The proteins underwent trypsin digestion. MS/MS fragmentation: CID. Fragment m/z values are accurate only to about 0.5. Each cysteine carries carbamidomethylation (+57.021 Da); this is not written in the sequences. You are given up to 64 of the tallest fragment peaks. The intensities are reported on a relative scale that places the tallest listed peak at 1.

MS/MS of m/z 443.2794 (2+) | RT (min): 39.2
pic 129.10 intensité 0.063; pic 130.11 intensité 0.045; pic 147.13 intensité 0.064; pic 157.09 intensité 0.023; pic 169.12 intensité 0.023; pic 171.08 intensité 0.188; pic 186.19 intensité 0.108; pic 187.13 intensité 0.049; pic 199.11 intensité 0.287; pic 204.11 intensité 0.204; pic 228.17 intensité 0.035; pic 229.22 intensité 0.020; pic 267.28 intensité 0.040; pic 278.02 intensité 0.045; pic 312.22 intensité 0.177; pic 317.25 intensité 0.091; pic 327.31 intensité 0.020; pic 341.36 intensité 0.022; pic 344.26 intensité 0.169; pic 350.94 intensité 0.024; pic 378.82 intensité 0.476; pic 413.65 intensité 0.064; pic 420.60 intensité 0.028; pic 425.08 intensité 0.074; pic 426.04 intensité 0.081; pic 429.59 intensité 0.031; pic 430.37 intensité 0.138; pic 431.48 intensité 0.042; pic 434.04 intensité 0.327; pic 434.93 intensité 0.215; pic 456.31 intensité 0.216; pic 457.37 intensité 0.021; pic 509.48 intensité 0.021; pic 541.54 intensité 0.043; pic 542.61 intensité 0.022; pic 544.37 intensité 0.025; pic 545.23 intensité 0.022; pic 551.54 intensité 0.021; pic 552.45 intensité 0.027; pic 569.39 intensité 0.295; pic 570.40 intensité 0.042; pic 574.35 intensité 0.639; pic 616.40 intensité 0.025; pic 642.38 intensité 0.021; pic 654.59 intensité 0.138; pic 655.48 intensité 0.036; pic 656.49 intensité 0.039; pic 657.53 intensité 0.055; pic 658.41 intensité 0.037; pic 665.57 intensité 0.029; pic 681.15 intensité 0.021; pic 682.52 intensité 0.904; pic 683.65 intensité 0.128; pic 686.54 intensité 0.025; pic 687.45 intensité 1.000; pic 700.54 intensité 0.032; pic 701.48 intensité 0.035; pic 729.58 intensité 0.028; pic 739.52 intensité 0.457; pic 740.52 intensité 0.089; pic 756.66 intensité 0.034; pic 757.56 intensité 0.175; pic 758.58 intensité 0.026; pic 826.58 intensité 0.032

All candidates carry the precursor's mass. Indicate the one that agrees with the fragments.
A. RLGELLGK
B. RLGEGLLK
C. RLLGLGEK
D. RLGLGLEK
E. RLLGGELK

Result: A, RLGELLGK. b and y ions that find a matching peak: 13 for A, 8 for B, 4 for C, 5 for D and 4 for E.

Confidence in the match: high
Interpreted peaks: y1 = 147.13, y2 = 204.11, y3 = 317.25, y4 = 430.37, y6 = 616.40, y7 = 729.58, b3 = 327.31, b4 = 456.31, b5 = 569.39, b6 = 682.52, b7 = 739.52, y2-H2O = 186.19, b5-NH3 = 552.45, parent-H2O++ = 434.04, y4 iso1 = 431.48, b4 iso1 = 457.37, b5 iso1 = 570.40, b6 iso1 = 683.65, b7 iso1 = 740.52